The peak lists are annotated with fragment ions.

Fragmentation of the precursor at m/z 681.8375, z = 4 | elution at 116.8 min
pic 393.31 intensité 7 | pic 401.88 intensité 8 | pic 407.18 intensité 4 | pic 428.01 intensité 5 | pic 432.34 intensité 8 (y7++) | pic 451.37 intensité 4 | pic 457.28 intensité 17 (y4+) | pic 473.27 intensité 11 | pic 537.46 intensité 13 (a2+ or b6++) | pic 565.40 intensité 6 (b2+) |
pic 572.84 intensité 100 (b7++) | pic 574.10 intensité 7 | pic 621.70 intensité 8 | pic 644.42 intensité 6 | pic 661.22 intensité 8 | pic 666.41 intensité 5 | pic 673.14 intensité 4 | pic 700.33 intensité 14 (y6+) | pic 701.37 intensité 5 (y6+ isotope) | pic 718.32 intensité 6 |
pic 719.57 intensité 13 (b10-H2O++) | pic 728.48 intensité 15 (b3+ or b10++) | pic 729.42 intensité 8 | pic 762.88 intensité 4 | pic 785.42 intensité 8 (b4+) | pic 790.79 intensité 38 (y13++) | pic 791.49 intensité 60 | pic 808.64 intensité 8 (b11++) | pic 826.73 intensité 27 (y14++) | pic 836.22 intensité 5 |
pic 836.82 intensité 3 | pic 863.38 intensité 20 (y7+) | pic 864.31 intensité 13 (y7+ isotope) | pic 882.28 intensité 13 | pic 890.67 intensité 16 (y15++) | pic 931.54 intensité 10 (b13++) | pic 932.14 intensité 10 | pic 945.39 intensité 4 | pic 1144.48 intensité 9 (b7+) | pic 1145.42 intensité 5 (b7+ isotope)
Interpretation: [TMTpro]-FLYGC[Carbamidomethyl]QAPTIC[Carbamidomethyl]FVYQDPQGR
Assignment confidence: 90%
Monoisotopic mass: 2723.3161 Da
Explained intensity: 65%
Bond coverage: 9 of 19
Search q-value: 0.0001
From protein: DNA damage-binding protein 1 (Ddb1, Q3U1J4)
Order not fixed by the main ion series: F1-L2, Y3-G4, P8-C11, F12-V13, Q15-D16, P17-R20

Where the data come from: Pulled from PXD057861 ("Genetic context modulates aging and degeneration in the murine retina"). Sample organism: Mus musculus. Sample conditions: material: retina; mixed conditions: nine mouse strains at 4, 12 and 18 months, both sexes, plus pooled carrier channel. Peptides were generated by digestion with trypsin. Fragmentation: CID; instrument: Orbitrap Eclipse. Fragment masses are of low resolution, good to about 0.5 m/z.